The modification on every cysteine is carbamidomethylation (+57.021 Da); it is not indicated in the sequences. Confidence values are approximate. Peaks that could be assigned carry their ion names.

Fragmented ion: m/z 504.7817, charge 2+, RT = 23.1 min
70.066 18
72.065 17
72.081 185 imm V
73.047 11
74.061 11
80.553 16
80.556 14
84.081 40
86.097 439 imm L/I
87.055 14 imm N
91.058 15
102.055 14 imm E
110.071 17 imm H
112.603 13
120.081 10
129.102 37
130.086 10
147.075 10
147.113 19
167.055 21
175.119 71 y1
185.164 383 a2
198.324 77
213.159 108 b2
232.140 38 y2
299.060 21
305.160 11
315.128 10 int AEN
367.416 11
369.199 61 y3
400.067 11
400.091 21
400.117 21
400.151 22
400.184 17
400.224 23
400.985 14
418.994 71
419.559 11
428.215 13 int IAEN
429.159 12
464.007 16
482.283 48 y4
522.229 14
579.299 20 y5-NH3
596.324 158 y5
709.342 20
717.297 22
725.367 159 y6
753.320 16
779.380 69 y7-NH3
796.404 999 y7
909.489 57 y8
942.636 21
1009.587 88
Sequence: VIAENLHGR (prob. 0.99)
Modifications: none
Formula: C43H73N15O13
Calculated mass: 1007.5512 Da
Precursor error: -2.4 ppm
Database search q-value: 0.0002
Observed mass: 1007.549 Da
Residues whose order the peaks leave open: none

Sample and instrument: The analysed material came from Schistosoma mansoni. The sample: material: esophageal fragment of adult worm; time: adult, 45 days after mouse infection. The proteins had been digested by trypsin. Analysis was carried out on Q Exactive HF.